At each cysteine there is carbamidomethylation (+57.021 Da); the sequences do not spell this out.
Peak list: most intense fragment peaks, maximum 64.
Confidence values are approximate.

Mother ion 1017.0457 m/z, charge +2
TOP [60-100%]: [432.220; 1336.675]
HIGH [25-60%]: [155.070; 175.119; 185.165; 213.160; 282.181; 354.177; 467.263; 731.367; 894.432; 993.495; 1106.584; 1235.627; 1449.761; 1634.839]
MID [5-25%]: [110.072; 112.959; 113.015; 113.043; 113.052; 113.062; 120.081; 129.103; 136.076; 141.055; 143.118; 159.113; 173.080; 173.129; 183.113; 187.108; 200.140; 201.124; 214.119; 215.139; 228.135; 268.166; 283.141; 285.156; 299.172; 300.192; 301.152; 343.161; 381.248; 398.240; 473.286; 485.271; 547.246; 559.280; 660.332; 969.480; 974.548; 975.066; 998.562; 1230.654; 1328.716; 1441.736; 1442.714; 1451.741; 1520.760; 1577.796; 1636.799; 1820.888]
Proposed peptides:
1. IVSVGGALTEIVYALDGAER	firm
Monoisotopic mass: 2032.0841 Da; Bond coverage: 14 of 19; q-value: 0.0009; Observed mass: 2032.077 Da; Order taken from the database: I1-V2, G5-A7, G17-E19
Fragment matches:
432.220: y4
1336.675: y12
894.432: y8
282.181: b3-H2O
185.165: a2
1634.839: y16
993.495: y9
1449.761: y13
1106.584: y10
175.119: y1
213.160: b2
1235.627: y11
731.367: y7
300.192: b3
547.246: y5
159.113: int(VS-CO)
660.332: y6
187.108: int(VS)
136.076: imm(Y)
299.172: int(GGAL)
381.248: b4-H2O
215.139: int(LT)
301.152: int(SVGG)
214.119: int(VGG)
285.156: int(VGGA)

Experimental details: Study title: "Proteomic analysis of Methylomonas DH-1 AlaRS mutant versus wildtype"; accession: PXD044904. The biological material was derived from Methylomonas sp. The study asks why a single-point mutation (L219M) in alanyl-tRNA synthetase raises lactate tolerance in the methanotroph Methylomonas sp. DH-1. Whole-cell proteomes of strains carrying wild-type AlaRS or AlaRS L219M were compared under normal growth and lactate stress. Conditions of this sample: strain: DH-1; material: cells; medium: nitrate mineral salts medium with 20% methane. The enzyme used for digestion was trypsin. The instrument was Q Exactive Plus, and the fragmentation method was HCD.